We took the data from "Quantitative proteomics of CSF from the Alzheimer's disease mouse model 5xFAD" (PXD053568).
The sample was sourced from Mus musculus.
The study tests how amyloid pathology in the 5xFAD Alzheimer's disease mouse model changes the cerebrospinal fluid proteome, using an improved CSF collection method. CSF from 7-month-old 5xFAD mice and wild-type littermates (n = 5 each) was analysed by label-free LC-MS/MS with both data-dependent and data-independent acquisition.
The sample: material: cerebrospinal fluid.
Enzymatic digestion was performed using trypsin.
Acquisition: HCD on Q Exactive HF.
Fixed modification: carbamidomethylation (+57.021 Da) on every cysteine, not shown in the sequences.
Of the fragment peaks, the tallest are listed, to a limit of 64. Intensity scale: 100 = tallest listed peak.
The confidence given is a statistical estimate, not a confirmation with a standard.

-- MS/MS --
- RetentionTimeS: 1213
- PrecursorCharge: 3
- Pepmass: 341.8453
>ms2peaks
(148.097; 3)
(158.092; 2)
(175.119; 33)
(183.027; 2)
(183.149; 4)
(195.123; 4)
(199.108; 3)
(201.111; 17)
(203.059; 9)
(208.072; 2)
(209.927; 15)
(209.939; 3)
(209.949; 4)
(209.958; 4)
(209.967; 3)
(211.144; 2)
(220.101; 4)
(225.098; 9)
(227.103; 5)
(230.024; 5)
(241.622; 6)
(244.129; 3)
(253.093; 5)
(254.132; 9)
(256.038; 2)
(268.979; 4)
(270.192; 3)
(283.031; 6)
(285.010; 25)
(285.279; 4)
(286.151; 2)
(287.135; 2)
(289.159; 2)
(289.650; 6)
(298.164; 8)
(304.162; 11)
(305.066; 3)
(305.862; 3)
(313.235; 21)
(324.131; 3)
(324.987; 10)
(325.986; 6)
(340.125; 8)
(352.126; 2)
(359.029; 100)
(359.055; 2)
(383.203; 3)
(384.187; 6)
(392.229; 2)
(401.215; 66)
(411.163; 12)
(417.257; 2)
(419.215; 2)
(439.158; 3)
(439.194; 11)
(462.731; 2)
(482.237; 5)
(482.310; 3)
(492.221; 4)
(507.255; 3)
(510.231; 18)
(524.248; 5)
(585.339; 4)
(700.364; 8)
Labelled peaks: y1 = 175.119 | y2 = 304.162 | y3 = 401.215 | y3++ = 201.111 | y5 = 585.339 | y6 = 700.364 | y7++ = 419.215 | y8++ = 462.731 | b4 = 439.194 | b4++ = 220.101 | b5 = 510.231 | y1-NH3 = 158.092 | y2-H2O = 286.151 | y2-NH3 = 287.135 | y3-H2O = 383.203 | y3-NH3 = 384.187 | b5-H2O = 492.221 | a5 = 482.237 | int HDA = 324.131 | int SHD = 340.125 | int SHDA = 411.163
Leading candidate: VSHDALPER, 0.99
Modifications: none
Molecular formula: C43H70N14O15
Theoretical neutral mass: 1022.5145 Da
Precursor error: -0.4 ppm
Bonds covered: 8 of 8
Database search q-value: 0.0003
Measured neutral mass: 1022.514 Da